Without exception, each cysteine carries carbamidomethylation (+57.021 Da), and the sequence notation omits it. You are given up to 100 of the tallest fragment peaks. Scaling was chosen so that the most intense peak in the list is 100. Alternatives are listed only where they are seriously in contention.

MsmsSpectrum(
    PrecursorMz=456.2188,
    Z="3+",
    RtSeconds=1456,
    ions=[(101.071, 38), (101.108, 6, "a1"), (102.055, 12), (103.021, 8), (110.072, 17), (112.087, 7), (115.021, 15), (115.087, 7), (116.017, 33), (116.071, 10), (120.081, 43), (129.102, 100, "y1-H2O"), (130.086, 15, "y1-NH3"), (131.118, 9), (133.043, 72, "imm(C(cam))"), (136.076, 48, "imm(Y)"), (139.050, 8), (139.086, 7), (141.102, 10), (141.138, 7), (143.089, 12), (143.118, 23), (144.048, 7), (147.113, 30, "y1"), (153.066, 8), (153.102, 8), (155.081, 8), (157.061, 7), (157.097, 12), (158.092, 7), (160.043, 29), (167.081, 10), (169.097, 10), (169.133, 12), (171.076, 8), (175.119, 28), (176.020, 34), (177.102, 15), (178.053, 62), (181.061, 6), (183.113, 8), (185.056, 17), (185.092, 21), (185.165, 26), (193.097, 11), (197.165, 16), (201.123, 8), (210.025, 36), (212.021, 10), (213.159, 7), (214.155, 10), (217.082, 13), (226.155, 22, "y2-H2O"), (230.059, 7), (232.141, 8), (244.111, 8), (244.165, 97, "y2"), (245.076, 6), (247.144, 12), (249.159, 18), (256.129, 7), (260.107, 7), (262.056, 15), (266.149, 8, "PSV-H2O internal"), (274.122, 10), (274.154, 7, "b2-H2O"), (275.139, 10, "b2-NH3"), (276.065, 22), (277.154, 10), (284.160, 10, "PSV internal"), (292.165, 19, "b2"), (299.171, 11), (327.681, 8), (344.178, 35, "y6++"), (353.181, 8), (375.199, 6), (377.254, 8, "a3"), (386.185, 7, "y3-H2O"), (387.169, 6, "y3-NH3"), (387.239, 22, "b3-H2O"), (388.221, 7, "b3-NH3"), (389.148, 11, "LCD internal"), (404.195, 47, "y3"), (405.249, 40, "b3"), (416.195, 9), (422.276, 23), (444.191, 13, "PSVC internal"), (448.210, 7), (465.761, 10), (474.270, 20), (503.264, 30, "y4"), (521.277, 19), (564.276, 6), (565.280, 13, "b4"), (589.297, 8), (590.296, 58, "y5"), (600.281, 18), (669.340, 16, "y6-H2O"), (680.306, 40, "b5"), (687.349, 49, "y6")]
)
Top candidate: KYLCDPSVCPK
Posterior probability: 99%
Mods: only the fixed ones | Monoisotopic mass: 1365.6421 Da | Error: -5.5 ppm | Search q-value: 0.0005 | Order taken from the database: K1-Y2

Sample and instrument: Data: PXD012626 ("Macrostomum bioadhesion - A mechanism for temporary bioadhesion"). Taxon: Macrostomum lignano. Recorded for this sample: strain: DV1; material: adhesive footprints. The peptides result from digestion with trypsin. Instrument used: Q Exactive. Fragmentation used: HCD.